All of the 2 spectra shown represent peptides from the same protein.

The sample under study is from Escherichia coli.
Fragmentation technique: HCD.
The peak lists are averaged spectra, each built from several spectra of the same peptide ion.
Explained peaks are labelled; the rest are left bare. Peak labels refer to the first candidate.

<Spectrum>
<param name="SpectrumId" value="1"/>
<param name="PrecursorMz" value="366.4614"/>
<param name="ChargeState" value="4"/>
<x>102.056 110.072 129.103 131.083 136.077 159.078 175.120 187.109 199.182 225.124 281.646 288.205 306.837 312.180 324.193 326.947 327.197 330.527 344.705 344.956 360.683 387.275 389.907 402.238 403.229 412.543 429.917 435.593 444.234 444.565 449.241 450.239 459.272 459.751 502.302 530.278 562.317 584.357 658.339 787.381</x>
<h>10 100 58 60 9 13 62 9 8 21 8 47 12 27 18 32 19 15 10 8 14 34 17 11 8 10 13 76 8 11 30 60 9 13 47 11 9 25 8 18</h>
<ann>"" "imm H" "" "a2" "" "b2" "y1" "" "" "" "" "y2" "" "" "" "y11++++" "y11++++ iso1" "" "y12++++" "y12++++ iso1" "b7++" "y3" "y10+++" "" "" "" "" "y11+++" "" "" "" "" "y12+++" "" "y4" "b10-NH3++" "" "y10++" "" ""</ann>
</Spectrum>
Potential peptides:
1. SAHGRPNIKDVLR (confidence 99%)

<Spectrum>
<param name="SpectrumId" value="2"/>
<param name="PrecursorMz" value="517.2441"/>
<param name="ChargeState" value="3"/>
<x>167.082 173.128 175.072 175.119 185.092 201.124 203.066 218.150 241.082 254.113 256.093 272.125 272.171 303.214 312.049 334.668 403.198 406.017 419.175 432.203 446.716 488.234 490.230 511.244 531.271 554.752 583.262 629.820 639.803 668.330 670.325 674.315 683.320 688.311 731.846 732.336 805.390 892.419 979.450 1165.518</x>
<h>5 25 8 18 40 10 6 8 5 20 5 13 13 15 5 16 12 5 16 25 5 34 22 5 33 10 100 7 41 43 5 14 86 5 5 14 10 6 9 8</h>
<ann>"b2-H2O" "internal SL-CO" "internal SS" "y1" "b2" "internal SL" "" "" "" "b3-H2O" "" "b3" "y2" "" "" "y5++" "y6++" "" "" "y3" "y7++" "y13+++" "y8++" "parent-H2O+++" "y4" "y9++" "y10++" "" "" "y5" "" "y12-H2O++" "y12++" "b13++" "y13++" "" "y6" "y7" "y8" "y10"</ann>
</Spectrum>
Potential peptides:
1. SPSLGESSHHVC(cam)PR (confidence 99%)

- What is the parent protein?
  Ribonuclease E (rne, P21513).

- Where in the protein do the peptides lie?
  SAHGRPNIKDVLR (83-95), SPSLGESSHHVCPR (393-406).

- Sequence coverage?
  The protein has 1061 residues and they cover 27 of them (3%).